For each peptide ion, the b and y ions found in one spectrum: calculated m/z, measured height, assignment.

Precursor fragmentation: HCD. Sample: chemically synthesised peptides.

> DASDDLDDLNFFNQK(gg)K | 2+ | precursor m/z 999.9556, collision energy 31
1) [147.113,6.0%] (y1)
2) [187.071,58.0%] (b2)
3) [274.103,27.0%] (b3)
4) [389.130,32.0%] (b4)
5) [389.251,100.0%] (y2)
6) [504.157,72.0%] (b5)
7) [517.309,34.0%] (y3)
8) [617.241,35.0%] (b6)
9) [631.352,89.0%] (y4)
10) [691.839,3.0%] (y10^2+)
11) [732.268,25.0%] (b7)
12) [748.381,6.0%] (y11^2+)
13) [778.421,83.0%] (y5)
14) [805.894,4.0%] (y12^2+)
15) [847.295,30.0%] (b8)
16) [863.408,5.0%] (y13^2+)
17) [906.924,8.0%] (y14^2+)
18) [925.489,67.0%] (y6)
19) [960.379,16.0%] (b9)
20) [1039.532,80.0%] (y7)
21) [1074.422,8.0%] (b10)
22) [1152.616,32.0%] (y8)
23) [1221.491,12.0%] (b11)
24) [1267.643,33.0%] (y9)
25) [1368.559,2.0%] (b12)
26) [1382.670,44.0%] (y10)
27) [1495.754,11.0%] (y11)
28) [1610.781,5.0%] (y12)
29) [1725.808,2.0%] (y13)

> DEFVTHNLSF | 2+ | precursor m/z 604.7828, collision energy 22
1) [166.086,89.0%] (y1)
2) [245.077,58.0%] (b2)
3) [253.118,100.0%] (y2)
4) [366.202,3.0%] (y3)
5) [392.145,36.0%] (b3)
6) [422.185,2.0%] (b7^2+)
7) [478.727,19.0%] (b8^2+)
8) [480.245,2.0%] (y4)
9) [482.748,17.0%] (y8^2+)
10) [491.214,11.0%] (b4)
11) [522.243,51.0%] (b9^2+)
12) [547.269,1.0%] (y9^2+)
13) [592.261,2.0%] (b5)
14) [617.304,6.0%] (y5)
15) [718.352,28.0%] (y6)
16) [729.320,4.0%] (b6)
17) [817.420,27.0%] (y7)
18) [843.363,15.0%] (b7)
19) [956.447,76.0%] (b8)
20) [964.489,34.0%] (y8)
21) [1043.479,52.0%] (b9)

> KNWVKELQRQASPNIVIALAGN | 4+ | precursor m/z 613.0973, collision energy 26
1) [133.061,76.0%] (y1)
2) [190.082,58.0%] (y2)
3) [261.119,23.0%] (y3)
4) [374.203,6.0%] (y4)
5) [445.241,3.0%] (y5)
6) [490.272,2.0%] (b12^3+)
7) [558.325,3.0%] (y6)
8) [560.637,13.0%] (b14^3+)
9) [598.332,74.0%] (b15^3+)
10) [631.355,100.0%] (b16^3+)
11) [669.050,85.0%] (b17^3+)
12) [691.389,3.0%] (b11^2+)
13) [692.729,92.0%] (b18^3+)
14) [730.423,14.0%] (b19^3+)
15) [734.905,4.0%] (b12^2+)
16) [754.102,6.0%] (b20^3+)
17) [773.109,3.0%] (b21^3+)
18) [840.452,24.0%] (b14^2+)
19) [896.995,47.0%] (b15^2+)
20) [897.497,38.0%] (y17^2+)
21) [946.529,86.0%] (b16^2+)
22) [1003.071,17.0%] (b17^2+)
23) [1038.589,58.0%] (b18^2+)
24) [1095.131,2.0%] (b19^2+)

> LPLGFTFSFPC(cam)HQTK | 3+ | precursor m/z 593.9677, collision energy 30
1) [147.113,11.0%] (y1)
2) [211.144,30.0%] (b2)
3) [248.160,5.0%] (y2)
4) [376.219,4.0%] (y3)
5) [381.250,4.0%] (b4)
6) [385.684,42.0%] (y6^2+)
7) [459.219,9.0%] (y7^2+)
8) [513.278,10.0%] (y4)
9) [576.269,9.0%] (y9^2+)
10) [626.793,11.0%] (y10^2+)
11) [629.366,8.0%] (b6)
12) [673.309,12.0%] (y5)
13) [700.327,5.0%] (y11^2+)
14) [728.838,31.0%] (y12^2+)
15) [770.361,100.0%] (y6)
16) [776.434,5.0%] (b7)
17) [785.380,24.0%] (y13^2+)
18) [833.906,22.0%] (y14^2+)
19) [863.466,8.0%] (b8)
20) [917.430,14.0%] (y7)
21) [1004.462,19.0%] (y8)
22) [1151.530,7.0%] (y9)
23) [1252.578,6.0%] (y10)

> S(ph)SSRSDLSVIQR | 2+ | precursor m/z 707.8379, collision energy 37
1) [175.119,100.0%] (y1)
2) [303.178,14.0%] (y2)
3) [416.262,27.0%] (y3)
4) [515.330,13.0%] (y4)
5) [537.307,28.0%] (y9^2+)
6) [602.362,40.0%] (y5)
7) [715.446,90.0%] (y6)
8) [830.473,24.0%] (y7)
9) [917.505,54.0%] (y8)

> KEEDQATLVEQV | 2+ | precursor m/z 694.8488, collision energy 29
1) [118.086,9.0%] (y1)
2) [246.145,56.0%] (y2)
3) [258.145,3.0%] (b2)
4) [351.159,2.0%] (b6^2+)
5) [375.187,23.0%] (y3)
6) [387.187,5.0%] (b3)
7) [401.682,10.0%] (b7^2+)
8) [458.225,15.0%] (b8^2+)
9) [474.256,6.0%] (y4)
10) [502.214,9.0%] (b4)
11) [507.759,15.0%] (b9^2+)
12) [572.280,8.0%] (b10^2+)
13) [587.340,4.0%] (y5)
14) [630.273,8.0%] (b5)
15) [636.309,2.0%] (b11^2+)
16) [688.388,2.0%] (y6)
17) [701.310,21.0%] (b6)
18) [802.358,38.0%] (b7)
19) [915.442,100.0%] (b8)
20) [1014.510,91.0%] (b9)
21) [1143.553,46.0%] (b10)
22) [1271.611,4.0%] (b11)

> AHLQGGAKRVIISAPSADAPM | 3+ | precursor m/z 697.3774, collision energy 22
1) [247.111,71.0%] (y2)
2) [318.148,3.0%] (y3)
3) [701.917,4.0%] (b14^2+)
4) [793.960,1.0%] (b16^2+)
5) [829.478,2.0%] (b17^2+)
6) [886.992,14.0%] (b18^2+)
7) [922.510,100.0%] (b19^2+)